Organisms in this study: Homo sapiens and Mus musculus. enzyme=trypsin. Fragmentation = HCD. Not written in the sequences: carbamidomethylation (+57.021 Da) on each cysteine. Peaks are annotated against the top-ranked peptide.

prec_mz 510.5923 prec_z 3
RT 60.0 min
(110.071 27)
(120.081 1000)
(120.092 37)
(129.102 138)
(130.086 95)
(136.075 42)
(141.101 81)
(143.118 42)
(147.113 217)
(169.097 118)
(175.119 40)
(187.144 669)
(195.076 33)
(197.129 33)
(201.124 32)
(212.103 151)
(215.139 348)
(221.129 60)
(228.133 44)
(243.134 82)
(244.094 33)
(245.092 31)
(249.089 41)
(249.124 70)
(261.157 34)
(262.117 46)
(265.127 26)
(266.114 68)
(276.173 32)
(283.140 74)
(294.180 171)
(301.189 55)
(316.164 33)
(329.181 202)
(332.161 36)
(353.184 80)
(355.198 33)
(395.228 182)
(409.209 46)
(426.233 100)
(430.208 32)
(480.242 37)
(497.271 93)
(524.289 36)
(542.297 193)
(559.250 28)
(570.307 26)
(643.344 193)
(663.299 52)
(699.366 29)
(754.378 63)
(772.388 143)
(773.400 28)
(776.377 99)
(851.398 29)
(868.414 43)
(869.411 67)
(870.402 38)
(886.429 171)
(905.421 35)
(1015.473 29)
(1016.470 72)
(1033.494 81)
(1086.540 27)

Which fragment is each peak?
147.113	y1 +K
294.180	y2 +F
395.228	y3 +T
542.297	y4 +F
643.344	y5 +T
772.388	y6 +E
886.429	y7 +N
1033.494	y8 +F
215.139	b2 +TL
329.181	b3 +N
426.233	b4 +P
497.271	b5 +A
129.102	y1-18
130.086	y1-17
524.289	y4-18
754.378	y6-18
868.414	y7-18
1016.470	y8-17
197.129	b2-18
409.209	b4-17
480.242	b5-17
869.411	b8-18
870.402	b8-17
187.144	a2
301.189	a3
141.101	int. PA-28
169.097	int. PA
212.103	int. NP
221.129	int. TF-28
228.133	int. LN
244.094	int. NE
249.124	int. TF
262.117	int. FN
283.140	int. NPA
316.164	int. PAF
430.208	int. NPAF
559.250	int. PAFNE
120.081	imm(F)

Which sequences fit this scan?
TLNPAFNETFTFK (very high, 99%)

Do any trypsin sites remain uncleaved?
No.